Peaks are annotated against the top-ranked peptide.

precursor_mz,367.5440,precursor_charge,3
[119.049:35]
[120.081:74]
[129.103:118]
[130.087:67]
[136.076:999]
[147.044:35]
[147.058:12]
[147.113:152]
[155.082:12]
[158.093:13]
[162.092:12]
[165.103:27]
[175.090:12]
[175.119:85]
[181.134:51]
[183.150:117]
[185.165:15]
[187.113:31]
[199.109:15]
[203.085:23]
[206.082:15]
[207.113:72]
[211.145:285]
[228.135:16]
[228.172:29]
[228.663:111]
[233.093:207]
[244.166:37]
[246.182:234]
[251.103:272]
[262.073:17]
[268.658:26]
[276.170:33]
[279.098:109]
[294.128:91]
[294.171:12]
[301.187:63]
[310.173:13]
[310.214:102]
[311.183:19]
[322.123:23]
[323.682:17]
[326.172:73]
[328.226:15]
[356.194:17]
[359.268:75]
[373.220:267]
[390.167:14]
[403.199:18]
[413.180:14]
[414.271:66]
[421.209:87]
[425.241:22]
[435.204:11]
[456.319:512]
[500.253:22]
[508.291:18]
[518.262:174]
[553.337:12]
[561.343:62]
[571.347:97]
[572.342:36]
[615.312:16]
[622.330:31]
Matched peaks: immonium Y = 136.076, y3 = 373.220, b4 = 518.262, b3 = 421.209, y1 = 175.119, y2 = 276.170, y3^2 = 187.113, b4-18 = 500.253, b3-18 = 403.199, y3-17 = 356.194, b5 = 615.312, internal YEP = 390.167, y1-17 = 158.093
Top hit: KYEPPIPTR (0.90)
Modified residues: none
Calculated monoisotopic mass: 1099.6026 Da
Precursor mass error: +6.9 ppm
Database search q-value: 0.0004

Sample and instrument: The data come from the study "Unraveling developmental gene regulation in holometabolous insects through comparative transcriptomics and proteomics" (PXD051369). Material from Bombyx mori was analysed. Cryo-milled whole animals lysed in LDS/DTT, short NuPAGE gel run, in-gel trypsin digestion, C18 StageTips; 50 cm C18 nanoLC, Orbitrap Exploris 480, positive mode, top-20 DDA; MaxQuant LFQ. Conditions of this sample: material: whole animal; time: pupa, day 3 post-pupation; stage: pupa. Enzyme used for proteolysis: trypsin. Instrument = Orbitrap Exploris 480; fragmentation = HCD.